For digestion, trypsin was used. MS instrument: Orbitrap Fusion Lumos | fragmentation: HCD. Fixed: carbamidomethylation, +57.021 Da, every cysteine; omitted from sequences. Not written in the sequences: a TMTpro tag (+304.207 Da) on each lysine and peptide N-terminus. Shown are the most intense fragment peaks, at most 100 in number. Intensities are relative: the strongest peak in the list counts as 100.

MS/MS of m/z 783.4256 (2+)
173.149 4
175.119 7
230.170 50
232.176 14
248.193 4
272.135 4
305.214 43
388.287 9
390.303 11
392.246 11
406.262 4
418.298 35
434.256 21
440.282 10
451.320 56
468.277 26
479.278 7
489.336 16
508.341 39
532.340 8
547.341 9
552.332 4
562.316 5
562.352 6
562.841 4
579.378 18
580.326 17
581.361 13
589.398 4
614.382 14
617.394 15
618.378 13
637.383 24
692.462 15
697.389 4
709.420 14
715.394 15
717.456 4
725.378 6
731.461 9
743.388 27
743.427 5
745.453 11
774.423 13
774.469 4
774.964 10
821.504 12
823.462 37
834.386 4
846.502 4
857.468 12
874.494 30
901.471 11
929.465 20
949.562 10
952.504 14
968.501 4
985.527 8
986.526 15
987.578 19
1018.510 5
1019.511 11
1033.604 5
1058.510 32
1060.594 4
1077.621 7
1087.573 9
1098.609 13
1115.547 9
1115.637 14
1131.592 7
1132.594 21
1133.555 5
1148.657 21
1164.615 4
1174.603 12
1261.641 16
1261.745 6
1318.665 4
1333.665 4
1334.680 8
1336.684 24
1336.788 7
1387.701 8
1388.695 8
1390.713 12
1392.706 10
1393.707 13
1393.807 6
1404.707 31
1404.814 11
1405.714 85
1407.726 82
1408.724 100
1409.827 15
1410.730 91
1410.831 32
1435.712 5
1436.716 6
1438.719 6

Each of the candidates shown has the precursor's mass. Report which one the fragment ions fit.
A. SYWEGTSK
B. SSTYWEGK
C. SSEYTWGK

Option B, SSTYWEGK. The counts of b and y ions that match are 4 for A, 13 for B and 8 for C.

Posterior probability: 99%
Ion assignments:
451.320 y1+ +K
508.341 y2+ +G
637.383 y3+ +E
823.462 y4+ +W
986.526 y5+ +Y
1087.573 y6+ +T
1174.603 y7+ +S
392.246 b1+ +S
479.278 b2+ +S
580.326 b3+ +T
743.388 b4+ +Y
929.465 b5+ +W
1058.510 b6+ +E
562.316 b3-H2O+
725.378 b4-H2O+
552.332 a3+
715.394 a4+
901.471 a5+
774.423 precursor-H2O++
305.214 cleaved tag